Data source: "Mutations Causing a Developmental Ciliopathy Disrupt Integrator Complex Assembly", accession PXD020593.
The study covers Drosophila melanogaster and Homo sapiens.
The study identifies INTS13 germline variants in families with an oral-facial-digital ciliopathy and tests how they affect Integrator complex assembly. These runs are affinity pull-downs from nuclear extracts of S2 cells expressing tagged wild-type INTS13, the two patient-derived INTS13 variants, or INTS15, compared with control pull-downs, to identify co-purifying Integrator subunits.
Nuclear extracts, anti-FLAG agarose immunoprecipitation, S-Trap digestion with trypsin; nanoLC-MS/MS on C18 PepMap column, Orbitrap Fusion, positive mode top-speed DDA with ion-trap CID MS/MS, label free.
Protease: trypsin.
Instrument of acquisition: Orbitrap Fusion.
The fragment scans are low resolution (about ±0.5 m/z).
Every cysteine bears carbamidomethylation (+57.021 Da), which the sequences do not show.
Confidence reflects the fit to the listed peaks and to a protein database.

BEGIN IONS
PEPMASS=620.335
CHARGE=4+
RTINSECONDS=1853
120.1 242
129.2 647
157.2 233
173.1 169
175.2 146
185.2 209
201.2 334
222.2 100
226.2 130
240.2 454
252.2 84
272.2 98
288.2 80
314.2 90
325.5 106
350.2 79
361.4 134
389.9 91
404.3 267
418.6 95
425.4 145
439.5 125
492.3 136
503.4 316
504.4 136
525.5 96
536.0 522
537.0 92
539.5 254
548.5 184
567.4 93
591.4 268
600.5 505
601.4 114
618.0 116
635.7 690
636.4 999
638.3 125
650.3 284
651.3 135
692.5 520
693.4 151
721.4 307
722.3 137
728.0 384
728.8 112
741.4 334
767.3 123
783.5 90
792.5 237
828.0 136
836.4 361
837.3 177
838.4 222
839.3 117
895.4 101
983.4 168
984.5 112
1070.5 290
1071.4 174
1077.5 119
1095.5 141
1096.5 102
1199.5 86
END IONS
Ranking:
- EKPKVELAEAIAESFDAFVTKR	99%
Modifications: none
Calculated monoisotopic mass: 2477.3166 Da
Explained intensity: 55%
Backbone bonds with an ion: 15 of 21
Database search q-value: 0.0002
From protein: Integrator complex subunit 3 (IntS3, Q7PLS8)
Organism: Drosophila melanogaster
Residues the ladder does not order: E1-K2, P3-L7, T20-K21
Annotated peaks: 175.2 is y1, 404.3 is y3, 503.4 is y4, 252.2 is y4^2+, 650.3 is y5, 721.4 is y6, 361.4 is y6^2+, 836.4 is y7, 983.4 is y8, 492.3 is y8^2+, 1070.5 is y9, 536.0 is y9^2+, 1199.5 is y10, 600.5 is y10^2+, 635.7 is y11^2+, 692.5 is y12^2+, 728.0 is y13^2+, 792.5 is y14^2+, 828.0 is y15^2+, 741.4 is y20^3+, 895.4 is b8, 1095.5 is b10, 1077.5 is b10-18, 548.5 is b10^2+ or b15^3+, 120.1 is Imm-F, 504.4 is y4 M+1, 651.3 is y5 M+1, 722.3 is y6 M+1, 837.3 is y7 M+1, 984.5 is y8 M+1, 1071.4 is y9 M+1, 1096.5 is b10 M+1